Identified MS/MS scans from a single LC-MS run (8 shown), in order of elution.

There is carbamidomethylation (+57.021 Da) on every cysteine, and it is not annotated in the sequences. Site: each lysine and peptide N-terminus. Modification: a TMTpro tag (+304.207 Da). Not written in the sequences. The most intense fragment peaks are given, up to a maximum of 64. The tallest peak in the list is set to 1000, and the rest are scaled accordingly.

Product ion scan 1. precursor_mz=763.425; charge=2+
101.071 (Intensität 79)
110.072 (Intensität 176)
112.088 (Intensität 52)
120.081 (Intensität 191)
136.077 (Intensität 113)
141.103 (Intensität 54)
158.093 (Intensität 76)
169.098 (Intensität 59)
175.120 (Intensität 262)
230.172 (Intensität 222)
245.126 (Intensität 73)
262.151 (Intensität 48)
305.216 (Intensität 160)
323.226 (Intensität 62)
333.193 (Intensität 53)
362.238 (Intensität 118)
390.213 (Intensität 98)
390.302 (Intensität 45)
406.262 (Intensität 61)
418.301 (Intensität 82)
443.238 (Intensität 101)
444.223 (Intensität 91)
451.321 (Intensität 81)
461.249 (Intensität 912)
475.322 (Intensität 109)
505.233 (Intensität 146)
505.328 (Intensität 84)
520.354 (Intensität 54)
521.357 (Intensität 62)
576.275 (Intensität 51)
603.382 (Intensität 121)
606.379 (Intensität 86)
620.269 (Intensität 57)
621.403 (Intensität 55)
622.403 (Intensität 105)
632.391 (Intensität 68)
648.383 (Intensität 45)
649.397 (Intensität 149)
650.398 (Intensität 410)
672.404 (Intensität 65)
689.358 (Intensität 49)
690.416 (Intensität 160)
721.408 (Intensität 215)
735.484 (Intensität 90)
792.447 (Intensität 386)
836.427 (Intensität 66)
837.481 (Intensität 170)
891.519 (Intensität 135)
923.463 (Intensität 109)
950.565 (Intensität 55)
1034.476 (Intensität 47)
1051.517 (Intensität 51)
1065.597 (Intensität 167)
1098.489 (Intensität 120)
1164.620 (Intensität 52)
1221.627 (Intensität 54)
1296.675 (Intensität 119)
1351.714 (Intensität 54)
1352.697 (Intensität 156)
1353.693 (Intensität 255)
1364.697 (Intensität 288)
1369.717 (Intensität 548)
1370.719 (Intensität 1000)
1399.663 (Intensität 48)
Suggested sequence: GLQSFLDQASR
Estimated confidence: secure
Peak identities: immonium Q = 101.071, immonium R-NH3 = 112.088, immonium F = 120.081, y1-NH3 = 158.093, y1 = 175.120, y2-NH3 = 245.126, y2 = 262.151, tag ion = 305.216, y3 = 333.193, b1 = 362.238, y4-H2O = 443.238, y4-NH3 = 444.223, y4 = 461.249, b2 = 475.322, y5 = 576.275, b3 = 603.382, b4-H2O = 672.404, y6 = 689.358, b4 = 690.416, y7 = 836.427, b5 = 837.481, y8 = 923.463, b6 = 950.565, y9 = 1051.517, b7 = 1065.597, y10 = 1164.620, b10 = 1351.714

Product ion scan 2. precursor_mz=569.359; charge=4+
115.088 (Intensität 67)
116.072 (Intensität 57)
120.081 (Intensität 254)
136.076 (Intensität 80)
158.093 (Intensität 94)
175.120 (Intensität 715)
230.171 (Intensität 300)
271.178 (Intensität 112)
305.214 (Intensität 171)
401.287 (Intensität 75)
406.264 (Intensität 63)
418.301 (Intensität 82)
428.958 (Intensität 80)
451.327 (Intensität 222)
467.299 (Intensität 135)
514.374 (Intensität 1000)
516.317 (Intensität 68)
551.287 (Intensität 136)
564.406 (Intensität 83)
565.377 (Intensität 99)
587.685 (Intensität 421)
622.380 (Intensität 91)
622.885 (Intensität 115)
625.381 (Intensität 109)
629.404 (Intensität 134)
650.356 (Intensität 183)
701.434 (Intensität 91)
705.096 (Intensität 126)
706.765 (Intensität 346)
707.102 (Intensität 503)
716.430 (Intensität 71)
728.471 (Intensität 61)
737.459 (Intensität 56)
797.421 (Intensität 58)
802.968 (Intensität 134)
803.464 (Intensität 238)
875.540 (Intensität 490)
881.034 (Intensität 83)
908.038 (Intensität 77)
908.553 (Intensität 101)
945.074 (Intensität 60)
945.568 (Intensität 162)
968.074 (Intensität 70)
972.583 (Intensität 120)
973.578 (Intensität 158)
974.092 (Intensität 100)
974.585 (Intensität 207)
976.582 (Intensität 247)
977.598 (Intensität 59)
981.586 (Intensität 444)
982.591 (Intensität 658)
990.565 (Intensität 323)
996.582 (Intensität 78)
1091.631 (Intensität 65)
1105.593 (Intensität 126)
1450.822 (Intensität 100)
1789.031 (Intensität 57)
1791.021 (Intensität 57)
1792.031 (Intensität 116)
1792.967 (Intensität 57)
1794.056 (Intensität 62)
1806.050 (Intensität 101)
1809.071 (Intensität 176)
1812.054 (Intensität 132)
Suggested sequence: KKDDFVDLLLR
Estimated confidence: secure
Peak identities: immonium F = 120.081, y1-NH3 = 158.093, y1 = 175.120, y2-NH3 = 271.178, tag ion = 305.214, y3 = 401.287, b3+++ = 428.958, b4+++ = 467.299, y4 = 514.374, b5+++ = 516.317, b7+++ = 587.685, b8+++ = 625.381, y5 = 629.404, y6 = 728.471, y7 = 875.540, b7++ = 881.034, y8 = 990.565, y9 = 1105.593

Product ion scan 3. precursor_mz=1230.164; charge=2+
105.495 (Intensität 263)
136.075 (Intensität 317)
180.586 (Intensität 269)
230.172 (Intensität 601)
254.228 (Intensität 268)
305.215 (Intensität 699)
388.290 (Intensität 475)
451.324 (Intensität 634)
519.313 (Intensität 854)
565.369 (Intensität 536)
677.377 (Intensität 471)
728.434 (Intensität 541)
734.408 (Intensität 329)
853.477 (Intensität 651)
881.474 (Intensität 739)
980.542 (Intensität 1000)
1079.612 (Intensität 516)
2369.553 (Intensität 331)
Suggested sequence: VDGTGFVVYDGAVFYNK
Estimated confidence: secure
Peak identities: immonium Y = 136.075, tag ion = 305.215, y1 = 451.324, b2 = 519.313, y2 = 565.369, b4 = 677.377, y3 = 728.434, b5 = 734.408, a6 = 853.477, b6 = 881.474, b7 = 980.542, b8 = 1079.612

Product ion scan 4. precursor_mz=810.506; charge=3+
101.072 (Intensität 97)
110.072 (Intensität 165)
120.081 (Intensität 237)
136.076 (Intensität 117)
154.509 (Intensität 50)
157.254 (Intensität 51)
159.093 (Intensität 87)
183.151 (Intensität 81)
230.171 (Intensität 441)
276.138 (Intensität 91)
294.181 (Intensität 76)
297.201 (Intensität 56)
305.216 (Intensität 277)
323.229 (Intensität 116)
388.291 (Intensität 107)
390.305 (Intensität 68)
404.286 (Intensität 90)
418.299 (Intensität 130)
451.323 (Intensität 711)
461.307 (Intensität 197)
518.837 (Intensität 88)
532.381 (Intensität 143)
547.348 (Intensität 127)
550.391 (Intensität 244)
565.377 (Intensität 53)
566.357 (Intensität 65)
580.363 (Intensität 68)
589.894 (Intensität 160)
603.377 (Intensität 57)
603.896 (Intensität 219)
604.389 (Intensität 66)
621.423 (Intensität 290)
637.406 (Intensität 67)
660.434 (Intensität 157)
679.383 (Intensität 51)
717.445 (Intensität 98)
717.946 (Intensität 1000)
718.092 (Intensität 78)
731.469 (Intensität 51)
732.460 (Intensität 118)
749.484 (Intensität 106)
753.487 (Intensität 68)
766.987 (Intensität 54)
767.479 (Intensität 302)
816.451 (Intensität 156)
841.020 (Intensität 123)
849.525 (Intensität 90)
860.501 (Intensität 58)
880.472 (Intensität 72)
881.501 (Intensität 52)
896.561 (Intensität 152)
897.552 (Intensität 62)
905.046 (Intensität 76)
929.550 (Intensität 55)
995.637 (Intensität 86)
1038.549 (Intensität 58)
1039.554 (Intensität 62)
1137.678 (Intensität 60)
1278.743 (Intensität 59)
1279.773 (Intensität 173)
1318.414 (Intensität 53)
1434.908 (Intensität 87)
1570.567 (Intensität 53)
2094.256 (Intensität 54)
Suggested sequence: VKAEGLLDVFQAVK
Estimated confidence: secure
Peak identities: immonium Q = 101.072, immonium F = 120.081, int FQ = 276.138, tag ion = 305.216, b1 = 404.286, y1 = 451.323, b4++ = 518.837, y2-H2O = 532.381, b5++ = 547.348, y2 = 550.391, b6++ = 603.896, y3-NH3 = 604.389, y3 = 621.423, b7++ = 660.434, b8++ = 717.946, y4-NH3 = 732.460, y4 = 749.484, b9++ = 767.479, b10++ = 841.020, y5 = 896.561, b11++ = 905.046, y6 = 995.637, b8 = 1434.908

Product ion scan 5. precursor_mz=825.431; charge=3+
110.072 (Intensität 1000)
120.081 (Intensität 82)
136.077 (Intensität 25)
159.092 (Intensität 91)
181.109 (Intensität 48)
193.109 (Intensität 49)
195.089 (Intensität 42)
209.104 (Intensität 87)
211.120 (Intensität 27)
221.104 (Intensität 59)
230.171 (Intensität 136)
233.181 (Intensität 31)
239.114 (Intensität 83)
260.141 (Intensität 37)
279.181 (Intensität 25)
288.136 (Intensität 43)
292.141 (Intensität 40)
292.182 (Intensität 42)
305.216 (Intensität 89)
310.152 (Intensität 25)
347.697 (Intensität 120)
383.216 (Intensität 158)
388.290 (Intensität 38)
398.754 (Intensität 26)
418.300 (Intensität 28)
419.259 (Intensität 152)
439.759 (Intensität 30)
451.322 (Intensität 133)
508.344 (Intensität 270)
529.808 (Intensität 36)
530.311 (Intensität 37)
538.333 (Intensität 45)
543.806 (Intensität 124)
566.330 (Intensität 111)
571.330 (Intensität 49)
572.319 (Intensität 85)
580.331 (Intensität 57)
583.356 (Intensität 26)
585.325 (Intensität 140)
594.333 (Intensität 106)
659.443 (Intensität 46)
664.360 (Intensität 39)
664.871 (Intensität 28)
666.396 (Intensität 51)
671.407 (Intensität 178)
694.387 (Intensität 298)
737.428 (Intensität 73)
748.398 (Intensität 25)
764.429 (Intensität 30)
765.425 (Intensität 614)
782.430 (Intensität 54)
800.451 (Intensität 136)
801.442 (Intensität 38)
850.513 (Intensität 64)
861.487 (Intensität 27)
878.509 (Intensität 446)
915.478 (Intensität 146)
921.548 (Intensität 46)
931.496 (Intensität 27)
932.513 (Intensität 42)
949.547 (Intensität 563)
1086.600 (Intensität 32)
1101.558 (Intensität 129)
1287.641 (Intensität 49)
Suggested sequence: NFQALAHTWWDEYGK
Estimated confidence: secure
Peak identities: immonium H = 110.072, immonium F = 120.081, immonium Y = 136.077, immonium W = 159.092, int AH-CO = 181.109, int AH = 209.104, int HT-CO = 211.120, int HT-H2O = 221.104, int HT = 239.114, int TW-CO = 260.141, int TW = 288.136, int AHT-H2O = 292.141, tag ion = 305.216, int AHT = 310.152, b1 = 419.259, y1 = 451.322, y2 = 508.344, a2 = 538.333, b7++ = 543.806, b2 = 566.330, b8-H2O++ = 585.325, b8++ = 594.333, a3 = 666.396, y3 = 671.407, b3 = 694.387, a4 = 737.428, b4-NH3 = 748.398, b4 = 765.425, y4 = 800.451, a5 = 850.513, b5-NH3 = 861.487, b5 = 878.509, y5 = 915.478, a6 = 921.548, b6-NH3 = 932.513, b6 = 949.547, b7 = 1086.600, y6 = 1101.558, y7 = 1287.641

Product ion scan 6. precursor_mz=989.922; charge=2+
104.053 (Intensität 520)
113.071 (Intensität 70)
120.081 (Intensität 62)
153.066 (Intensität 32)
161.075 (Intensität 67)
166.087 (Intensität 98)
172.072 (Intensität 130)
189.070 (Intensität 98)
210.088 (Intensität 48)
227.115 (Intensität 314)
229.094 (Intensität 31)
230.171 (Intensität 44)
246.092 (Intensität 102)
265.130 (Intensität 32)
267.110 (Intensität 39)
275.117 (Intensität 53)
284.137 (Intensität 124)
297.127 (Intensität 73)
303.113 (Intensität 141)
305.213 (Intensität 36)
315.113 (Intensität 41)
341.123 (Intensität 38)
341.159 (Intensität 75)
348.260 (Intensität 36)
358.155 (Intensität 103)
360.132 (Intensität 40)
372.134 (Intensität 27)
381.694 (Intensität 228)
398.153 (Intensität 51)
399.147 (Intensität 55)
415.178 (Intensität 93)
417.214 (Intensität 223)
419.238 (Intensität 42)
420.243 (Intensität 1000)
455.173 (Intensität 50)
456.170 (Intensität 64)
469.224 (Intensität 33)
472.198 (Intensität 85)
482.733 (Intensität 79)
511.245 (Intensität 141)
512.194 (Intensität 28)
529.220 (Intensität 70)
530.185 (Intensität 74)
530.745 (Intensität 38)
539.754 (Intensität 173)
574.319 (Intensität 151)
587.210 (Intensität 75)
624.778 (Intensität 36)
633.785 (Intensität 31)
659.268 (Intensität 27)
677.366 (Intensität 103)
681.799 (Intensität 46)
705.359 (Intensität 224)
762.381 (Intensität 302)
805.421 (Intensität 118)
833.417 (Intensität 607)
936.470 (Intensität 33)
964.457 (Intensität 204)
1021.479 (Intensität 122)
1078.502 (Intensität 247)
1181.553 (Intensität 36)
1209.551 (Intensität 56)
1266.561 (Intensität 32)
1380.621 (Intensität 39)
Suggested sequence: DPGMGAMGGMGGGMGGGMF
Estimated confidence: secure
Peak identities: immonium M = 104.053, immonium F = 120.081, int GM-CO = 161.075, y1 = 166.087, int GGG = 172.072, int GM = 189.070, int GMG = 246.092, y2 = 297.127, int GGMG = 303.113, tag ion = 305.213, b1 = 420.243, b3 = 574.319, a4 = 677.366, b4 = 705.359, b5 = 762.381, a6 = 805.421, b6 = 833.417, b7 = 964.457, b8 = 1021.479, b9 = 1078.502, a10 = 1181.553, b10 = 1209.551, b11 = 1266.561

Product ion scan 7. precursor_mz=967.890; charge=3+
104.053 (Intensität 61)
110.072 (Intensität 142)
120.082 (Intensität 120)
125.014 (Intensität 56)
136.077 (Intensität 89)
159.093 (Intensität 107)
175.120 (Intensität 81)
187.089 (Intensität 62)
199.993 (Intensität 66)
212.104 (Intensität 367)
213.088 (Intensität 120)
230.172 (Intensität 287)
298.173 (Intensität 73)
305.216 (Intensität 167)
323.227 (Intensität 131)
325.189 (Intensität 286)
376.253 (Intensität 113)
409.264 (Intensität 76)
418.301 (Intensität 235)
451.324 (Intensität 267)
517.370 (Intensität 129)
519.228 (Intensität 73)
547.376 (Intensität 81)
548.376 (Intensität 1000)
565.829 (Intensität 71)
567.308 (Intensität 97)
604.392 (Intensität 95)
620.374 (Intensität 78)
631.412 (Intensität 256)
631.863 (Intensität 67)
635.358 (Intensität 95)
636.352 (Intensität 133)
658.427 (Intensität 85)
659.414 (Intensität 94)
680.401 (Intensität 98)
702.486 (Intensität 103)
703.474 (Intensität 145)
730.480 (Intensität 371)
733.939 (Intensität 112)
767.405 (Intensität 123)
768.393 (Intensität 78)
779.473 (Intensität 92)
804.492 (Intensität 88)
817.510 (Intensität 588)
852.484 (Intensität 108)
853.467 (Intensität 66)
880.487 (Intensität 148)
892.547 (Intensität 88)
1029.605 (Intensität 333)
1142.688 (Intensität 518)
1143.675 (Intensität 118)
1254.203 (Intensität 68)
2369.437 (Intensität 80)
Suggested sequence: LVNVSPDLPNLISSMNVQQPK
Estimated confidence: secure
Peak identities: immonium M = 104.053, int PN = 212.104, int PD = 213.088, tag ion = 305.216, int LPN = 325.189, b1 = 418.301, y1 = 451.324, b2 = 517.370, y2 = 548.376, b3 = 631.412, y3-H2O = 658.427, y3-NH3 = 659.414, a4 = 702.486, b4 = 730.480, y4 = 804.492, b5 = 817.510, y13++ = 880.487, b7 = 1029.605, b8 = 1142.688

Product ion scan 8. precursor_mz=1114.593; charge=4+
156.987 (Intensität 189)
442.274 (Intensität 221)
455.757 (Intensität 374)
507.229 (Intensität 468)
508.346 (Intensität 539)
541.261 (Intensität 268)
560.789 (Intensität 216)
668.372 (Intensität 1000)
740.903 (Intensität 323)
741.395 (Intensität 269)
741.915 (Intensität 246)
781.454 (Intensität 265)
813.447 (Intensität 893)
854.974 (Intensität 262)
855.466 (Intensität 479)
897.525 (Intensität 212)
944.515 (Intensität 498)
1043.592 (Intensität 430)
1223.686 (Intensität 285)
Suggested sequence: HLEEPLSLQELDTSSGVLLPFFDPDTNIVYLCGK
Estimated confidence: probable
Peak identities: b1 = 442.274, b5++ = 455.757, y2 = 508.346, int PDTNI = 541.261, y3 = 668.372, b10++ = 740.903, y4 = 781.454, b4 = 813.447, b12++ = 854.974, y5 = 944.515, y6 = 1043.592, b8 = 1223.686

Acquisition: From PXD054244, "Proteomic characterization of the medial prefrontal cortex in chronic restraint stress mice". Organism: Mus musculus. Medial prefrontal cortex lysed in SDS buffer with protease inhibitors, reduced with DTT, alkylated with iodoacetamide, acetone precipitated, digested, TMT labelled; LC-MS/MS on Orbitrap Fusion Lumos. Sample details: material: medial prefrontal cortex. The sample was digested using trypsin. Instrument for these spectra: Orbitrap Fusion Lumos.